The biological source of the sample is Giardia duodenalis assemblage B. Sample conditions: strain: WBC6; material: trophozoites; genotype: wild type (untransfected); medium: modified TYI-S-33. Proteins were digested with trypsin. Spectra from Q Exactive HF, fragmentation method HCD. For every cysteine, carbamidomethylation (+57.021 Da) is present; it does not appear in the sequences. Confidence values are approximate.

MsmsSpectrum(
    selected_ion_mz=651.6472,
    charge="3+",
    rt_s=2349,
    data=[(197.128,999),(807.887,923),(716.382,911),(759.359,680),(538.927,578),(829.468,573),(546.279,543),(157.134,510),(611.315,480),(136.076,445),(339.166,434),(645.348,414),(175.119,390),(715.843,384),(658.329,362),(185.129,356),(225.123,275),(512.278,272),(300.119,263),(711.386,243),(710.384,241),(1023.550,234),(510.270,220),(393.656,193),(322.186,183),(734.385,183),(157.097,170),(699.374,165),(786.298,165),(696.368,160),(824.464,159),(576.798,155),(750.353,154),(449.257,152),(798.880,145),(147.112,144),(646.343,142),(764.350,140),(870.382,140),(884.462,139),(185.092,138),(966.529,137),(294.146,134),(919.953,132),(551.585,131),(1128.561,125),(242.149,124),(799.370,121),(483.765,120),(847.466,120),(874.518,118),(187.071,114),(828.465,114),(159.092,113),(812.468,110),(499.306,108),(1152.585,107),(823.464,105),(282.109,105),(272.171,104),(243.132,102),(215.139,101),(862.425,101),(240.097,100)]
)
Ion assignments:
y1+ +R: 175.119
y2+ +F: 322.186
y4+ +SH: 546.279
y5+ +V: 645.348
y6+ +A: 716.382
y7+ +L: 829.468
y8+ +H: 966.529
y8++: 483.765
y9+ +G: 1023.550
y9++: 512.278
y10+ +E: 1152.585
y10++: 576.798
y11++ +Y: 658.329
y12++ +D: 715.843
y13++ +S: 759.359
y14++ +P: 807.887
y14+++: 538.927
b2+ +(pyro)-QI: 225.123
b3+ +N: 339.166
y13-H2O++: 750.353
y14-H2O++: 798.880
y14-NH3++: 799.370
a2+: 197.128
int. PS-CO: 157.097
int. PS: 185.092
int. EG: 187.071
int. PSD-H2O: 282.109
int. PSD: 300.119
Y immonium: 136.076
ID: (pyro)-QINPSDYEGHLAVSHFR
Certainty: 99%
Could also be: none close
Mods: cyclisation to pyroglutamate on the N-terminus | Monoisotopic mass: 1951.9177 Da | Matched intensity: 64% | Backbone bonds with an ion: 14 of 16 | Residues the ladder does not order: Q1-I2, S14-H15
Another precursor seems to contribute: AILEAKNEEELVTFTSR/3 at m/z 650.68, with b2+ 185.129, y4+ 510.270, y5+ 611.315, y6+ 710.384, y7+ 823.464